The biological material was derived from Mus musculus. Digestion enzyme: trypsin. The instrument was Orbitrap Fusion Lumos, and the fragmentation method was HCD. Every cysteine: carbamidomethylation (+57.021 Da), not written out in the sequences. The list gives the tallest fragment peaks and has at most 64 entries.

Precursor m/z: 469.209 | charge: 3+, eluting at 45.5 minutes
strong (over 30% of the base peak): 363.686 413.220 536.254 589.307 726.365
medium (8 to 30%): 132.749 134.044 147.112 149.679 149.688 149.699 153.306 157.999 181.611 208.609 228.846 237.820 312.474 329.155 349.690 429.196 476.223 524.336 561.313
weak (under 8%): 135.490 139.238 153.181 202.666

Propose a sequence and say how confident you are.
RGDFIHVMDNSD
Conf.: very strong

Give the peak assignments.
134.04 = y1, 329.16 = b3, 363.69 = b6²⁺, 413.22 = b7²⁺, 476.22 = b4, 536.25 = b9²⁺, 561.31 = a5, 589.31 = b5, 726.37 = b6

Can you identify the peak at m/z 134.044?
You are looking at y1 at m/z 134.044, which corresponds to the last residue (D), charge 1+.

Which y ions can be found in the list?
y1.

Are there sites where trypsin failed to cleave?
missed=1; after R1.